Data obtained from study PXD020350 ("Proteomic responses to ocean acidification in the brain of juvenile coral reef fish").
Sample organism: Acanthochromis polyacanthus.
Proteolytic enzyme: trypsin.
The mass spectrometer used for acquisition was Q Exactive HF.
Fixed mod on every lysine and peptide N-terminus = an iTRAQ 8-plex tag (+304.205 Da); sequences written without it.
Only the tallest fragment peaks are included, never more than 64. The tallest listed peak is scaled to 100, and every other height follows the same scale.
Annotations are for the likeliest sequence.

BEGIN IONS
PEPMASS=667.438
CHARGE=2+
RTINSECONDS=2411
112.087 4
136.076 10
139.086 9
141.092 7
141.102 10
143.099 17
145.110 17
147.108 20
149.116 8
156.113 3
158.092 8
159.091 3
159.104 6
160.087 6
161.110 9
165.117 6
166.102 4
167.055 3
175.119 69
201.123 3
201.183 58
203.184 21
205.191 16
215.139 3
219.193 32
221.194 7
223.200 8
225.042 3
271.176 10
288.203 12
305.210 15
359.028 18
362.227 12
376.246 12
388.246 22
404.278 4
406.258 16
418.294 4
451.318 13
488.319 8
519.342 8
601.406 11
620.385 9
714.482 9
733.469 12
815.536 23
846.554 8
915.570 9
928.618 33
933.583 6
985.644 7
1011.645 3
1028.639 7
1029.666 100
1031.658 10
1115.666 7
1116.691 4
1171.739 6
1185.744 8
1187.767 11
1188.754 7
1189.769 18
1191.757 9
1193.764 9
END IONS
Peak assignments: 175.119 is y1 +R; 288.203 is y2 +L; 488.319 is y4 +SL; 601.406 is y5 +L; 714.482 is y6 +L; 815.536 is y7 +T; 928.618 is y8 +L; 406.258 is b1 +T; 519.342 is b2 +L; 620.385 is b3 +T; 733.469 is b4 +L; 846.554 is b5 +L; 933.583 is b6 +S; 158.092 is y1-NH3; 271.176 is y2-NH3; 915.570 is b6-H2O; 112.087 is immonium R-NH3; 305.210 is whole tag
Possible identities: {"TLTLLSLLR": "99%"}
Elemental formula: C54[13C]7H112N15[15N]O16
Share of listed intensity explained: 32%
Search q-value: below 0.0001
Stretches of unproven order: none